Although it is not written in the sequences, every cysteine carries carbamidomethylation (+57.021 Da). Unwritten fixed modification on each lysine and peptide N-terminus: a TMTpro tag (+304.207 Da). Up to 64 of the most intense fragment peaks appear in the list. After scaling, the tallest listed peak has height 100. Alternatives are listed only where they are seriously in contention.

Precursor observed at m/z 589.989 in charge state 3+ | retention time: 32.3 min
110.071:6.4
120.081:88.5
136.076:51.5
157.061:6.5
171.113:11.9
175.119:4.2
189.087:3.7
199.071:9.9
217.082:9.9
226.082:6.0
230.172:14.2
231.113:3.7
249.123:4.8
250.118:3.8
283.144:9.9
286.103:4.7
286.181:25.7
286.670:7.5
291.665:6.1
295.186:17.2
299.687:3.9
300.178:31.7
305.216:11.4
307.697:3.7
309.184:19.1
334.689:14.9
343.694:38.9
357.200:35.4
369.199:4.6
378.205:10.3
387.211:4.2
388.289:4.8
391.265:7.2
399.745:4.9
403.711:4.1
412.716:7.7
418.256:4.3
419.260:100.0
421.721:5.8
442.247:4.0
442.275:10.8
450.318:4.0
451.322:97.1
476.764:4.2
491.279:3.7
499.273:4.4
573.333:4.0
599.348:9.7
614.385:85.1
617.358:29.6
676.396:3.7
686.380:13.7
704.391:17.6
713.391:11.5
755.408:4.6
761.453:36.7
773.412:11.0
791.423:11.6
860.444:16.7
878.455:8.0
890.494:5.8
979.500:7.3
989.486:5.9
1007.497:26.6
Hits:
1) NPTSSSEFYK (prob. 0.90)
Chemical formula: C67[13C]14H124N14[15N]4O25; Explained intensity: 64%; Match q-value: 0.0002; Protein match: Angiomotin (AMOT, Q4VCS5)
Labelled peaks:
110.071:6.4 <?>
120.081:88.5 <imm(F)>
136.076:51.5 <imm(Y)>
157.061:6.5 <?>
171.113:11.9 <?>
175.119:4.2 <?>
189.087:3.7 <internal-TS>
199.071:9.9 <internal-SE-H2O>
217.082:9.9 <internal-SE>
226.082:6.0 <?>
230.172:14.2 <?>
231.113:3.7 <?>
249.123:4.8 <?>
250.118:3.8 <?>
283.144:9.9 <?>
286.103:4.7 <?>
286.181:25.7 <?>
286.670:7.5 <?>
291.665:6.1 <?>
295.186:17.2 <?>
299.687:3.9 <?>
300.178:31.7 <?>
305.216:11.4 <cleaved tag>
307.697:3.7 <y2++>
309.184:19.1 <?>
334.689:14.9 <?>
343.694:38.9 <?>
357.200:35.4 <?>
369.199:4.6 <?>
378.205:10.3 <?>
387.211:4.2 <?>
388.289:4.8 <?>
391.265:7.2 <a1+>
399.745:4.9 <?>
403.711:4.1 <?>
412.716:7.7 <?>
418.256:4.3 <?>
419.260:100.0 <b1+>
421.721:5.8 <?>
442.247:4.0 <?>
442.275:10.8 <?>
450.318:4.0 <?>
451.322:97.1 <y1+>
476.764:4.2 <?>
491.279:3.7 <?>
499.273:4.4 <?>
573.333:4.0 <?>
599.348:9.7 <b3-H2O+>
614.385:85.1 <y2+>
617.358:29.6 <b3+>
676.396:3.7 <a4+>
686.380:13.7 <b4-H2O+>
704.391:17.6 <b4+>
713.391:11.5 <?>
755.408:4.6 <?>
761.453:36.7 <y3+>
773.412:11.0 <b5-H2O+>
791.423:11.6 <b5+>
860.444:16.7 <b6-H2O+>
878.455:8.0 <b6+>
890.494:5.8 <y4+>
979.500:7.3 <a7+>
989.486:5.9 <b7-H2O+>
1007.497:26.6 <b7+>

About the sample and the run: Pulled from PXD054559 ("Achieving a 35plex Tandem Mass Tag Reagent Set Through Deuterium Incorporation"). Material from Homo sapiens was analysed. The sample: material: cells. Digest: trypsin. Fragmentation was carried out by HCD.